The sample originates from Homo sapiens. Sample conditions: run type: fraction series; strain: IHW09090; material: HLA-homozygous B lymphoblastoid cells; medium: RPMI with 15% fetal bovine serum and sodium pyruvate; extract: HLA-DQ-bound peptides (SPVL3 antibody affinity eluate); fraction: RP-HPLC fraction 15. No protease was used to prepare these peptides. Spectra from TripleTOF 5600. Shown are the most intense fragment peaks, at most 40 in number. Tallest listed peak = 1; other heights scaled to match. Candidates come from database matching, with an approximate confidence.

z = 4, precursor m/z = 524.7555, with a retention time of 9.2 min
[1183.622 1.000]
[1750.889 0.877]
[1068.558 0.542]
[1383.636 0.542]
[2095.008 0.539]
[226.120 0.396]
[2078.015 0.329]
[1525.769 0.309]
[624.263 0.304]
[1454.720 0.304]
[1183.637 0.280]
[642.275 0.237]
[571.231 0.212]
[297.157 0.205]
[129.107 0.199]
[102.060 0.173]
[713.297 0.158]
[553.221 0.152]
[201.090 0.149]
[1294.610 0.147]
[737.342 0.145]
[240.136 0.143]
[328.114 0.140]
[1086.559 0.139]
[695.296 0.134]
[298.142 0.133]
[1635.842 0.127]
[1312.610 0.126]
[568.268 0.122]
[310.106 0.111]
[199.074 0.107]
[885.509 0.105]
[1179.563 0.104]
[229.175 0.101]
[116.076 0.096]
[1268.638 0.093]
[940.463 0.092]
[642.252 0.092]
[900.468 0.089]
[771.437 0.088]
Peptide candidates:
1. ESEPQAAAEPAEAKEGKEKP	0.90
Formula: C88H142N24O35; Monoisotopic mass: 2095.0069 Da; Mass error: -6.7 ppm; Protein match: Brain acid soluble protein 1 (BASP1, P80723); Taxon: Homo sapiens; Order not shown by the fragments: E1-S2, P4-Q5, A11-P20
Peaks accounted for: 1750.889 (y17), 1068.558 (y10-H2O), 226.120 (internal PQ), 1525.769 (y15), 624.263 (b6-H2O), 1454.720 (y14), 1183.637 (y11), 642.275 (b6), 571.231 (b5), 297.157 (internal PQA), 713.297 (b7), 553.221 (b5-H2O), 1294.610 (y12-H2O), 328.114 (b3-H2O), 1086.559 (y10), 695.296 (b7-H2O), 298.142 (internal AEP), 1635.842 (y16-H2O), 1312.610 (y12), 568.268 (internal PQAAAE), 199.074 (b2-H2O), 940.463 (y18(2+))